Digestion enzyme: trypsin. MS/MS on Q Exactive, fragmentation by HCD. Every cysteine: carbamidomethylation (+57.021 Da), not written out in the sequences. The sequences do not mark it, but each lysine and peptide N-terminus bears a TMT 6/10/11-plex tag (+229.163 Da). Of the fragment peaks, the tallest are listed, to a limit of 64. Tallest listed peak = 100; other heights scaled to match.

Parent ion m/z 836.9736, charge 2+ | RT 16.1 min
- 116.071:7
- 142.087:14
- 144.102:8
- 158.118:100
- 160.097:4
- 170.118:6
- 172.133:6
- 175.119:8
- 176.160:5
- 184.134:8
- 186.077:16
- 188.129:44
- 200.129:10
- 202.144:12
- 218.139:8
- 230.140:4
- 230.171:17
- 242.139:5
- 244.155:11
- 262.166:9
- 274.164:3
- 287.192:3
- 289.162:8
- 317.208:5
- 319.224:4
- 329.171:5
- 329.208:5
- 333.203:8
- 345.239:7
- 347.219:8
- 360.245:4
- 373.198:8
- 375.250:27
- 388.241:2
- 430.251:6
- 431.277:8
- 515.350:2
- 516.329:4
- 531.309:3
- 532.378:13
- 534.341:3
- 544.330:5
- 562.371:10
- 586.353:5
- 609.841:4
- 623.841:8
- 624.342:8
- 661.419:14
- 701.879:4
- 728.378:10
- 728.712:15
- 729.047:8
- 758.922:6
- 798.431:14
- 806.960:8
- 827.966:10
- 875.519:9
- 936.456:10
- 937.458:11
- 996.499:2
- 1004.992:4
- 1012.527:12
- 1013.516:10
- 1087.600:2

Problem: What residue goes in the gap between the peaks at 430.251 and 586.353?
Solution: The spacing of 156.102 matches arginine (R), whose residue mass is 156.101.

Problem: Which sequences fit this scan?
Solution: AERPDVDEKR
Probability correct: 99%

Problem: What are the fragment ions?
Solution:
* 175.119 = y1
* 230.171 = cleaved tag
* 430.251 = b2
* 515.350 = y2-NH3
* 532.378 = y2
* 586.353 = b3
* 661.419 = y3
* 798.431 = b5
* 827.966 = parent-H2O++
* 875.519 = y5
* 1012.527 = b7
* 1087.600 = y7

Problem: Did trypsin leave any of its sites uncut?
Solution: missed=1; after K9.

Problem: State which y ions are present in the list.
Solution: y1, y2, y3, y5 and y7.

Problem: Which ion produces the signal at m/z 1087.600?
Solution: The peak at m/z 1087.600 is y7: the last 7 residues (PDVDEKR), charge 1+.